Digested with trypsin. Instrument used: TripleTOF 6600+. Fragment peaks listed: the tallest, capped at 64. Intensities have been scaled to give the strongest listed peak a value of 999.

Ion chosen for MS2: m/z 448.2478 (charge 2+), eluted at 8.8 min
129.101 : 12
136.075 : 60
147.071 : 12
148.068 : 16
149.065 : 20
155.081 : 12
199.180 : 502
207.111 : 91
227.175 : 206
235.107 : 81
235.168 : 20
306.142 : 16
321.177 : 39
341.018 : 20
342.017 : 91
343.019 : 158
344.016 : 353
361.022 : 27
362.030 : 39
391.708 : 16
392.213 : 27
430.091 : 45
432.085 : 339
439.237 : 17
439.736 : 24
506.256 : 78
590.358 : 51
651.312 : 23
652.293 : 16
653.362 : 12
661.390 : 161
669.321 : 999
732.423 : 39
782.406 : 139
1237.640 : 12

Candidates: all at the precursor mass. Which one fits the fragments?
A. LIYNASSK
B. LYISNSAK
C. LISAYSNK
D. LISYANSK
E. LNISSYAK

LIYNASSK, option A.

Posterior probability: 99%
Peak assignments: [(321.177, "y3"), (392.213, "y4"), (506.256, "y5"), (669.321, "y6"), (782.406, "y7"), (391.708, "y7^2"), (227.175, "b2"), (129.101, "y1-18"), (651.312, "y6-18"), (652.293, "y6-17"), (199.180, "a2"), (439.237, "parent-18^2"), (439.736, "parent-17^2"), (136.075, "Y immonium")]